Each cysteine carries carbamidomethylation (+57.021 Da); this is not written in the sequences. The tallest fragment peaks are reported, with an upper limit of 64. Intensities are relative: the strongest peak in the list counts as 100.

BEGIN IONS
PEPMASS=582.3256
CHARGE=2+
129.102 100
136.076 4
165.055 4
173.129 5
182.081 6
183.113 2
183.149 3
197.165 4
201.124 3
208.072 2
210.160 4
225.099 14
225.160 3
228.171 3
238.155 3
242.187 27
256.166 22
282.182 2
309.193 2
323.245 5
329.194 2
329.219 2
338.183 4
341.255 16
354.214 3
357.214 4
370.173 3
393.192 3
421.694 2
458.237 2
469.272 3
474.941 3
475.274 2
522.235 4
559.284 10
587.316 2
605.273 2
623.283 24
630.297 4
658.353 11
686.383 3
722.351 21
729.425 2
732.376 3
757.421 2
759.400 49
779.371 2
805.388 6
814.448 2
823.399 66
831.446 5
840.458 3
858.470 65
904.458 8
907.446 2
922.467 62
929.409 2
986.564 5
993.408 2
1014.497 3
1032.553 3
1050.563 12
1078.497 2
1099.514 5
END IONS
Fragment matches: y3 = 393.192 | y4 = 522.235 | y5 = 623.283 | y6 = 722.351 | y7 = 823.399 | y8 = 922.467 | y9 = 1050.563 | b2 = 242.187 | b3 = 341.255 | y3-CH4SO = 329.194 | y4-CH4SO = 458.237 | y5-CH4SO = 559.284 | y5-H2O = 605.273 | y6-CH4SO = 658.353 | y7-CH4SO = 759.400 | y7-H2O = 805.388 | y8-CH4SO = 858.470 | y8-H2O = 904.458 | y9-CH4SO = 986.564 | y9-H2O = 1032.553 | b2-NH3 = 225.160 | b3-H2O = 323.245 | internal KVT = 329.219
First choice: IKVTVTERAM[Oxidation] [secure, 99%]
Molecular formula: C49H90N14O16S
Calculated monoisotopic mass: 1162.6380 Da
Error: -1.2 ppm
Backbone bonds with an ion: 7 of 9
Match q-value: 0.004
Source protein: Large ribosomal subunit protein bL28m (mrpl-28, O76606)
Protein's organism: Caenorhabditis elegans
Order taken from the database: R8-M10

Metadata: The sample was obtained from Caenorhabditis elegans. Conditions of this sample: strain: syp-4::ha(ie29); gfp::cosa-1(meIs8); genotype: HA-tagged SYP-4, GFP-tagged COSA-1; material: meiotic nuclei from germline; time: young adult (48 hours after L1); medium: peptone-enriched nematode growth medium with E. coli OP50; treatment: bait: anti-HA antibody (SYP-4::HA); extract: anti-HA immunoprecipitation, in-gel digestion. Proteins were digested with chymotrypsin.